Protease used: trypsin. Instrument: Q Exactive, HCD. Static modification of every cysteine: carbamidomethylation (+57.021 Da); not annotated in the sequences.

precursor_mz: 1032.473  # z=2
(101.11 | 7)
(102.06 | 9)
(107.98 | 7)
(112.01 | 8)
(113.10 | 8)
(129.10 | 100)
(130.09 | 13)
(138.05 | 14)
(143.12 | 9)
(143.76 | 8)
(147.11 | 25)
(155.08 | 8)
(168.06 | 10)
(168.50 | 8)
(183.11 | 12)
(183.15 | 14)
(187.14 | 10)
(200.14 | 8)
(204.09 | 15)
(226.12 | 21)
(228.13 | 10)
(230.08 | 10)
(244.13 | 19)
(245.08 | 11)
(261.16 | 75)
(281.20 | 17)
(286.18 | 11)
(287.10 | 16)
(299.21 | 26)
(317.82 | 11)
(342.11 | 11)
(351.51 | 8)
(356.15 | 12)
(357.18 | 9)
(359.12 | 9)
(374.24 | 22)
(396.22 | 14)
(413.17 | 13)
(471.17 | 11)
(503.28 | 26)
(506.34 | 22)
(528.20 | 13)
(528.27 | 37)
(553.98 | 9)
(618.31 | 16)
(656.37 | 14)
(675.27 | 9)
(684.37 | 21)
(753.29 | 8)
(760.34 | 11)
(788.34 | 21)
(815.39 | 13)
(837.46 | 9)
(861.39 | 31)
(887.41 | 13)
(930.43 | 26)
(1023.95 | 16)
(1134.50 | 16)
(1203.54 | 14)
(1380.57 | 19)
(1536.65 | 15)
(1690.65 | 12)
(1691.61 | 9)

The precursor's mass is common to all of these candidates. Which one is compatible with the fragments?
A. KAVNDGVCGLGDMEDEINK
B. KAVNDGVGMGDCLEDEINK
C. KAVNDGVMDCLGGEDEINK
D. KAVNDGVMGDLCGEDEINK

KAVNDGVMDCLGGEDEINK, listed as C. The number of matched b and y ions is 11 for A, 11 for B, 16 for C and 12 for D.

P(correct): 99%
Peaks accounted for: 101.11: a1, 102.06: immonium E, 129.10: y1-H2O, 130.09: y1-NH3, 147.11: y1, 183.11: b2-NH3, 200.14: b2, 228.13: internal IN, 230.08: internal ND, 244.13: y2-NH3, 245.08: internal ED, 261.16: y2, 281.20: b3-H2O, 287.10: internal NDG, 299.21: b3, 357.18: internal EIN, 359.12: internal GGED, 374.24: y3, 396.22: b4-NH3, 503.28: y4, 528.27: b5, 618.31: y5, 656.37: a7, 684.37: b7, 815.39: b8, 861.39: y8, 930.43: b9, 1023.95: precursor-NH3(2+), 1134.50: y10, 1203.54: b11, 1380.57: y12, 1536.65: y14